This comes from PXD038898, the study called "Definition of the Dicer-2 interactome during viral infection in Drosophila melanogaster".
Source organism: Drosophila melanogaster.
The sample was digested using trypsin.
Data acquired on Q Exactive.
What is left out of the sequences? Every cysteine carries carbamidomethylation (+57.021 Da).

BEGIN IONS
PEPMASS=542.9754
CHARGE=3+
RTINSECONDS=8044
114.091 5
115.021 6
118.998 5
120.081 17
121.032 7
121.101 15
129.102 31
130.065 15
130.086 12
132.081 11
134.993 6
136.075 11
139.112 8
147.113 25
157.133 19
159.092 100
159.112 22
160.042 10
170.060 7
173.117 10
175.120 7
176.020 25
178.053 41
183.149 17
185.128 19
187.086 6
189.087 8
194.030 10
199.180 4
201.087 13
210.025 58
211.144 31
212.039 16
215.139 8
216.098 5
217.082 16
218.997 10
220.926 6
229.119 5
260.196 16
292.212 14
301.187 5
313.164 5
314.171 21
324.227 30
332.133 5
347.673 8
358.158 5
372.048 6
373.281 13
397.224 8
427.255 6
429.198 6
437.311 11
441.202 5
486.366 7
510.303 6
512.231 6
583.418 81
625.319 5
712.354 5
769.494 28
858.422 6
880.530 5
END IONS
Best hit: IAELDTSQWPLLLK, 99%
Modified residues: none
Formula: C76H123N17O22
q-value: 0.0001
Observed mass: 1625.904 Da
Order not shown by the fragments: I1-A2, D5-Q8
Matched peaks: 159.092 (imm W) | 583.418 (y5) | 129.102 (y1-H2O) | 324.227 (int(PLL)) | 769.494 (y6) | 147.113 (y1) | 314.171 (b3) | 185.128 (b2) | 157.133 (a2) | 260.196 (y2) | 292.212 (y5++) | 373.281 (y3) | 130.086 (y1-NH3) | 437.311 (int(PLLL)) | 397.224 (int(WPL)) | 486.366 (y4) | 858.422 (b8) | 429.198 (int(AELD)) | 510.303 (int(WPLL)) | 427.255 (b4) | 880.530 (y7-NH3) | 625.319 (b6-H2O) | 358.158 (int(ELD)) | 712.354 (b7-H2O)